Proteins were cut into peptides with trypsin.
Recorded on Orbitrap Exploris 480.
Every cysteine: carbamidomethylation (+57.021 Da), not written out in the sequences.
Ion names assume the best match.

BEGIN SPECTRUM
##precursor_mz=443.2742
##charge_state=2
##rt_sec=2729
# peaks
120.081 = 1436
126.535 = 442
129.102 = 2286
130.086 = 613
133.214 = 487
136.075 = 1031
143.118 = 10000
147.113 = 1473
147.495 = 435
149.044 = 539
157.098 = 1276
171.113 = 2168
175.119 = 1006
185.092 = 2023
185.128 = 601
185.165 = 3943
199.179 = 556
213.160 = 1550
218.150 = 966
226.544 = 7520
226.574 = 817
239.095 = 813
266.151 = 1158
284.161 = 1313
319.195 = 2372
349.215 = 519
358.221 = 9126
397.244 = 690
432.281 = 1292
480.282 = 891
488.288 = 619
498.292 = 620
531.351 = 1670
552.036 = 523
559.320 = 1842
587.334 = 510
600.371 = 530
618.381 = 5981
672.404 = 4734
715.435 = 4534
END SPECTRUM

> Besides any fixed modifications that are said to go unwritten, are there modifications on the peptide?
No, there is none to report.

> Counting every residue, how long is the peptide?
Number of residues: 9.

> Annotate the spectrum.
y1 +K	147.113
y2 +A	218.150
y3 +T	319.195
y4 +L	432.281
y5 +V	531.351
y6 +S	618.381
y7 +P	715.435
y7²⁺	358.221
b2 +GL	171.113
y1-H2O	129.102
y1-NH3	130.086
y6-H2O	600.371
y7-H2O²⁺	349.215
a2	143.118
PS-CO internal	157.098
PS internal	185.092
VL-CO internal	185.165
VL internal	213.160
PSV-H2O internal	266.151
PSV internal	284.161
LPSV internal	397.244
PSVLT internal	498.292

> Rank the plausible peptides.
GLPSVLTAK (99%)

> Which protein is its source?
2-methylcitrate dehydratase (DAEQUDRAFT_666868, A0A165RNT9, Daedalea quercina), residues 241 to 249; the same sequence is also encoded elsewhere (other genes: 1).

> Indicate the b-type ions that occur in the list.
b2.

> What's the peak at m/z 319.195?
The identity of the m/z 319.195 peak is y3: the last 3 residues (TAK), charge 1+.

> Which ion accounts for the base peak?
That peak, m/z 143.118, is a2: the first 2 residues (GL), charge 1+, minus CO.